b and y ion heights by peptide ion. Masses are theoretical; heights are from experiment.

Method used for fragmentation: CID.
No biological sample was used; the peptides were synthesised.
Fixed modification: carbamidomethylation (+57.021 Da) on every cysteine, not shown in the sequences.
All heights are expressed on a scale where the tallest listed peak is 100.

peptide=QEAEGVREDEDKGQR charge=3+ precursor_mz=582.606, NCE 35
244.651 14 y4²⁺
302.164 29 y5²⁺
360.199 29 y3
366.685 14 y6²⁺
424.199 29 y7²⁺
488.294 43 y4
566.771 29 y9²⁺
644.816 86 y11²⁺
709.337 29 y12²⁺
744.856 100 y13²⁺

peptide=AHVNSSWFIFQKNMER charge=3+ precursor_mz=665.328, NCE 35
209.103 9 b2
304.162 2 y2
308.172 5 b3
403.203 1 y6²⁺
422.215 1 b4
476.737 3 y7²⁺
533.279 2 y8²⁺
549.245 6 y4
595.293 2 b10²⁺
606.813 1 y9²⁺
659.322 3 b11²⁺
677.340 3 y5
699.853 1 y10²⁺
743.369 3 y11²⁺
782.358 1 b7
786.885 6 y12²⁺
805.398 3 y6
843.906 41 y13²⁺
893.441 100 y14²⁺
910.433 3 b15²⁺
929.426 3 b8
952.467 6 y7
1042.510 3 b9
1065.551 2 y8

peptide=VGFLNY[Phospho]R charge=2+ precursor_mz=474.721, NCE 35
157.097 4 b2
175.119 4 y1
304.166 32 b3
323.141 2 y4²⁺
396.676 100 y5²⁺
417.250 12 b4
418.149 15 y2
425.186 18 y6²⁺
531.293 4 b5
532.192 81 y3
645.276 75 y4
774.322 1 b6
792.344 22 y5
849.365 29 y6

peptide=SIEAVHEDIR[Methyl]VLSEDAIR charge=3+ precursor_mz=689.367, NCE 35
330.166 1 b3
359.240 4 y3
401.203 2 b4
474.267 1 y4
536.809 1 y9²⁺
593.351 100 y10²⁺
632.338 2 b11²⁺
637.330 2 b6
650.865 2 y11²⁺
715.386 5 y12²⁺
766.373 2 b7
783.915 28 y13²⁺
803.426 1 y7
833.450 10 y14²⁺
854.431 5 b15²⁺
868.968 7 y15²⁺
881.400 31 b8
889.950 1 b16²⁺
902.494 1 y8
933.489 22 y16²⁺

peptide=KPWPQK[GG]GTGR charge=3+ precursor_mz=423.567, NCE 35
175.119 3 y1
226.155 31 b2
232.140 4 y2
316.677 16 y5²⁺
319.176 2 b5²⁺
333.188 8 y3
380.707 7 y6²⁺
390.210 51 y4
412.234 100 b3
429.233 12 y7²⁺
440.245 22 b6²⁺
468.756 10 b7²⁺
509.287 7 b4
519.280 3 b8²⁺
522.273 39 y8²⁺
547.791 3 b9²⁺
570.799 24 y9²⁺
632.347 10 y5
637.346 10 b5
760.406 2 y6
857.459 1 y7

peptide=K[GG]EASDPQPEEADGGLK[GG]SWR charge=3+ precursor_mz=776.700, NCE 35
323.146 1 b5²⁺
361.198 6 y2
372.188 7 b2
402.230 4 y5²⁺
430.741 4 y6²⁺
435.701 2 b7²⁺
443.225 7 b3
448.230 25 y3
459.251 14 y7²⁺
484.228 3 b8²⁺
516.765 11 y8²⁺
530.257 6 b4
548.749 3 b9²⁺
552.283 8 y9²⁺
613.270 9 b10²⁺
616.805 6 y10²⁺
645.284 41 b5
648.789 10 b11²⁺
681.326 3 y11²⁺
690.368 23 y4
706.302 7 b12²⁺
729.852 100 y12²⁺
734.813 9 b13²⁺
742.337 6 b6
763.324 2 b14²⁺
803.452 5 y5
819.866 7 b15²⁺
842.408 69 y14²⁺
860.474 13 y6
870.395 58 b7
899.921 9 y15²⁺
917.495 16 y7
940.935 20 b16²⁺
943.437 9 y16²⁺
967.448 2 b8
978.956 21 y17²⁺
984.451 9 b17²⁺
1032.522 26 y8
1043.477 4 y18²⁺
1077.490 6 b18²⁺
1096.491 5 b9
1103.559 12 y9
1225.533 4 b10
1232.602 5 y10
1296.570 4 b11
1411.597 5 b12
1458.697 9 y12

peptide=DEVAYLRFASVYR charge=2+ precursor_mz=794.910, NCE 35
245.077 3 b2
338.182 1 y2
344.145 4 b3
415.182 2 b4
506.290 1 y8²⁺
524.283 3 y4
578.246 1 b5
587.822 2 y9²⁺
595.320 4 y5
623.341 3 y10²⁺
672.875 56 y11²⁺
737.396 100 y12²⁺
742.388 12 y6
847.431 4 b7
994.499 12 b8
1065.536 3 b9
1152.568 3 b10
1251.637 7 b11
1414.700 9 b12

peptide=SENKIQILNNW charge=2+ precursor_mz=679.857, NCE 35
205.097 4 y1
217.082 2 b2
319.140 19 y2
331.125 2 b3
433.183 21 y3
459.220 14 b4
463.769 1 b8²⁺
520.790 3 b9²⁺
546.267 54 y4
572.304 37 b5
577.812 19 b10²⁺
636.341 2 y10²⁺
659.351 43 y5
700.362 46 b6
787.410 22 y6
813.446 100 b7
900.494 8 y7
926.531 68 b8
1028.589 2 y8
1040.573 19 b9
1142.632 5 y9
1154.616 10 b10

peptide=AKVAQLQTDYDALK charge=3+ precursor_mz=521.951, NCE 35
200.139 33 b2
299.208 7 b3
306.197 13 b6²⁺
370.245 100 b4
413.203 33 y7²⁺
420.751 20 b8²⁺
477.232 27 y8²⁺
478.264 27 b9²⁺
498.303 33 b5
533.774 27 y9²⁺
597.804 33 y10²⁺
609.324 27 y5
611.388 33 b6
633.322 13 y11²⁺
682.856 60 y12²⁺
709.370 13 b13²⁺
724.351 40 y6
739.446 20 b7
825.399 100 y7

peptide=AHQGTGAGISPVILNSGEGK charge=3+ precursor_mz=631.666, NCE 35
197.595 2 b4²⁺
204.134 5 y2
209.103 2 b2
296.140 1 y6²⁺
333.177 5 y3
337.162 1 b3
340.659 1 b8²⁺
390.198 9 y4
397.201 13 b9²⁺
409.224 9 y8²⁺
440.717 43 b10²⁺
458.759 1 y9²⁺
477.230 11 y5
489.244 9 b11²⁺
495.231 2 b5
507.285 100 y10²⁺
538.778 39 b12²⁺
550.801 60 y11²⁺
591.273 45 y6
595.320 37 b13²⁺
607.343 5 y12²⁺
623.290 13 b7
651.862 38 b14²⁺
671.372 2 y14²⁺
680.311 11 b8
699.883 4 y15²⁺
704.357 44 y7
708.883 17 b15²⁺
750.407 3 y16²⁺
752.399 7 b16²⁺
778.918 2 y17²⁺
780.910 12 b17²⁺
793.395 43 b9
817.441 28 y8
842.947 3 y18²⁺
845.431 43 b18²⁺
873.942 3 b19²⁺
880.427 56 b10
916.510 8 y9
1013.563 55 y10
1076.548 6 b12
1100.595 14 y11
1189.632 3 b13

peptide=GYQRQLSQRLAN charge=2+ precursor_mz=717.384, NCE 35
221.092 3 b2
344.690 3 y6²⁺
349.151 5 b3
417.217 5 b7²⁺
473.283 11 y4
481.246 3 b8²⁺
505.252 33 b4
543.312 10 y9²⁺
559.297 90 b9²⁺
601.342 23 y5
607.342 26 y10²⁺
615.839 18 b10²⁺
633.310 28 b5
651.357 100 b11²⁺
688.374 39 y6
746.394 51 b6
801.458 21 y7
833.426 23 b7
929.516 36 y8
961.485 30 b8
1213.676 8 y10

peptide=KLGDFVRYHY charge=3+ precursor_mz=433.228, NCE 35
182.081 9 y1
319.140 1 y2
414.235 5 b4
442.724 29 y6²⁺
482.203 1 y3
500.238 2 y7²⁺
528.749 50 y8²⁺
558.801 19 b9²⁺
585.291 100 y9²⁺
638.305 2 y4